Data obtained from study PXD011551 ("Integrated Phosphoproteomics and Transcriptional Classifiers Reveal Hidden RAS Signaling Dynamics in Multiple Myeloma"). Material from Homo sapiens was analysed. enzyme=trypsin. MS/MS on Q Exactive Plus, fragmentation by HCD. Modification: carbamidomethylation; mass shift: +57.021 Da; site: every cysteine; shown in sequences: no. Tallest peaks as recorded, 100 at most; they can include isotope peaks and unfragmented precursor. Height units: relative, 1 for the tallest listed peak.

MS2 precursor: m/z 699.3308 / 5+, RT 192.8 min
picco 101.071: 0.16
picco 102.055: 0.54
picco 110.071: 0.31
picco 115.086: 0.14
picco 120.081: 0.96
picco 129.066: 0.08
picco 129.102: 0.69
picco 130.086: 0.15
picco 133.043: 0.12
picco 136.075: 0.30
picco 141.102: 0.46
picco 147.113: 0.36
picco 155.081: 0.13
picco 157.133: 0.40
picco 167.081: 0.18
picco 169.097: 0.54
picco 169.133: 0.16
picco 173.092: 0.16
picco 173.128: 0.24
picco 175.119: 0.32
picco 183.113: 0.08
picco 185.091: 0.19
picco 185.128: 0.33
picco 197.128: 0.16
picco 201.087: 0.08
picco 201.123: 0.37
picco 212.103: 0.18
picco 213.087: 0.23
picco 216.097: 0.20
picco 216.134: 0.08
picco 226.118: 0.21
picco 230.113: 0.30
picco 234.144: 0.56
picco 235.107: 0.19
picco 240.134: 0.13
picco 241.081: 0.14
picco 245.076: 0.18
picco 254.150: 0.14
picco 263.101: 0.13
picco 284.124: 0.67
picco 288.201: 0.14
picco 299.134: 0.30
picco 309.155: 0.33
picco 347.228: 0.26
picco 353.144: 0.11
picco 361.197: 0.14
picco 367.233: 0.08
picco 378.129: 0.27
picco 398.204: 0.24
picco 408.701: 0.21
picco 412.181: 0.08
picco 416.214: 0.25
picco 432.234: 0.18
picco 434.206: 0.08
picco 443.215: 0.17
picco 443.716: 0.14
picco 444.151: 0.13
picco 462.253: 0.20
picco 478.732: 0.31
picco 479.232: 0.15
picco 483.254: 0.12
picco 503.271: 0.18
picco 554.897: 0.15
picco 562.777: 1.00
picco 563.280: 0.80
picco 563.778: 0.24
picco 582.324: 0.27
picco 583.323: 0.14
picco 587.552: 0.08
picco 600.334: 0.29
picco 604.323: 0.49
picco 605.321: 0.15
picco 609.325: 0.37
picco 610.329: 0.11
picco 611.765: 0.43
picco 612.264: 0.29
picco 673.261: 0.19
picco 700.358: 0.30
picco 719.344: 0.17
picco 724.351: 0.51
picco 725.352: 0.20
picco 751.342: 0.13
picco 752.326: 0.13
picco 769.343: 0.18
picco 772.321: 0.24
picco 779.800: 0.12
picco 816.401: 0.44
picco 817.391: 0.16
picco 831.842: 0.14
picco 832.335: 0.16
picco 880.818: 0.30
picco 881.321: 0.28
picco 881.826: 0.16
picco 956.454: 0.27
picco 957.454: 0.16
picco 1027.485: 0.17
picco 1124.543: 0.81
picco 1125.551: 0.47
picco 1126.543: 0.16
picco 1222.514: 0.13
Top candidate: ALSQTVPSSGTNGVSLPADCTGAVPAAS(ph)PDTAAWR [good]
Modified residues: phosphorylation on S28; Intensity explained: 44%; From protein: Ran-binding protein 3 (RANBP3, Q9H6Z4); Location: 184-218; Order taken from the database: A1-L2, S3-V6, P7-V24, P25-S28
Peak labels: 101.07 imm(Q); 133.04 imm(C(cam)); 157.13 a2+; 175.12 y1+; 185.13 b2+; 212.10 int(TGA-H2O); 230.11 int(TGA); 240.13 int(PAA); 254.15 b3-H2O+; 284.12 int(PAD); 361.20 y2+; 408.70 y7++; 416.21 int(SQTV); 432.23 y3+; 443.22 y8-H3PO4++; 443.72 y8-H3PO4++ isotope; 444.15 int(PADC); 478.73 y9-H3PO4++; 479.23 y9-H3PO4++ isotope; 483.25 b5-H2O+; 503.27 y4+; 562.78 y11-H3PO4++; 563.28 y11-H3PO4++ isotope; 563.78 y11-H3PO4++ 2nd isotope; 582.32 b6-H2O+; 583.32 b6-H2O+ isotope; 600.33 b6+; 604.32 y5+; 605.32 y5+ isotope; 611.77 y11++; 612.26 y11++ isotope; 719.34 y6+; 816.40 y7+; 956.45 y9-H3PO4+; 957.45 y9-H3PO4+ isotope; 1027.49 y10-H3PO4+; 1124.54 y11-H3PO4+; 1125.55 y11-H3PO4+ isotope; 1222.51 y11+